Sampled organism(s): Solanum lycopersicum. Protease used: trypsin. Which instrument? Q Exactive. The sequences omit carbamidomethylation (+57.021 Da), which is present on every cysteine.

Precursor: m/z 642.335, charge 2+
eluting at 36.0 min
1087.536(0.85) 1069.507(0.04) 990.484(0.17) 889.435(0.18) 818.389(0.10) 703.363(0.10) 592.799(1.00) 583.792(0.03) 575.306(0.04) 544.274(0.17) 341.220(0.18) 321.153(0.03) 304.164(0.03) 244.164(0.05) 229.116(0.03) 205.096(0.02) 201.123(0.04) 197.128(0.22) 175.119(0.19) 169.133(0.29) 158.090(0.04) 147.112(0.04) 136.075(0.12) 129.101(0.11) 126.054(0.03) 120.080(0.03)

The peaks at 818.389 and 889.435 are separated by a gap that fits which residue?
Spacing 71.046 -> alanine (A), residue mass 71.037.

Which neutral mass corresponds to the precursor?
By the relation M = (m/z − 1.00728) × 2, M is 1282.655 Da.

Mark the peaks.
{"y1+": 175.119, "y2+": 304.164, "y5+": 575.306, "y6+": 703.363, "y7+": 818.389, "y8+": 889.435, "y9+": 990.484, "y10+": 1087.536, "y10++": 544.274, "y11++": 592.799, "b2+": 197.128, "y1-NH3+": 158.090, "y11-H2O++": 583.792, "a2+": 169.133, "SL internal": 201.123}

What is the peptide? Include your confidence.
VPPTADQASLER
Conf.: 99%
Alternative assignments: none

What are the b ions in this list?
b2.